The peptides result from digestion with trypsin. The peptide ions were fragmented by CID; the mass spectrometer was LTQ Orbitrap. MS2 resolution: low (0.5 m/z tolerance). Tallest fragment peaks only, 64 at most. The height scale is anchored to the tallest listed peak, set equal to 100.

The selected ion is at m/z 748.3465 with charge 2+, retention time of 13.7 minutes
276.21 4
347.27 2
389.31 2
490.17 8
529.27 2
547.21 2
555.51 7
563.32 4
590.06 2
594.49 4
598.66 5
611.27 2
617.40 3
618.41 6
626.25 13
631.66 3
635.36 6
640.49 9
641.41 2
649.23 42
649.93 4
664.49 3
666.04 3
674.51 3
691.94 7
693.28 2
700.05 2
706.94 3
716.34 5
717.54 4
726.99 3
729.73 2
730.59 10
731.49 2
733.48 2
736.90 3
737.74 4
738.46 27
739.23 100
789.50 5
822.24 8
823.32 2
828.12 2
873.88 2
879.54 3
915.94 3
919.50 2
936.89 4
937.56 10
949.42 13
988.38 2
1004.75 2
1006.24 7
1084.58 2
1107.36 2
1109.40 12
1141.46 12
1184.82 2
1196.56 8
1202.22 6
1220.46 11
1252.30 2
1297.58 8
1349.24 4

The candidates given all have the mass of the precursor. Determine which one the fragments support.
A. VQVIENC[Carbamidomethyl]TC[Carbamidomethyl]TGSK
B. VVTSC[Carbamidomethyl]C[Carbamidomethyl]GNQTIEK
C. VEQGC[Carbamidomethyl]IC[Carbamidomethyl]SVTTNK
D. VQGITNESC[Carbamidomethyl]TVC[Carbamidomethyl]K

Option B. Ion types: b and y; matched: 1 for A, 18 for B, 2 for C and 1 for D.

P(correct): 0.99
Explained peaks: 276.21 = y2, 389.31 = y3, 490.17 = y4, 529.27 = b5-H2O, 547.21 = b5, 618.41 = y5, 640.49 = y11-H2O++, 649.23 = y11++, 739.23 = precursor-H2O++, 789.50 = y7, 949.42 = y8, 988.38 = b9-H2O, 1006.24 = b9, 1107.36 = b10, 1109.40 = y9, 1196.56 = y10, 1220.46 = b11, 1297.58 = y11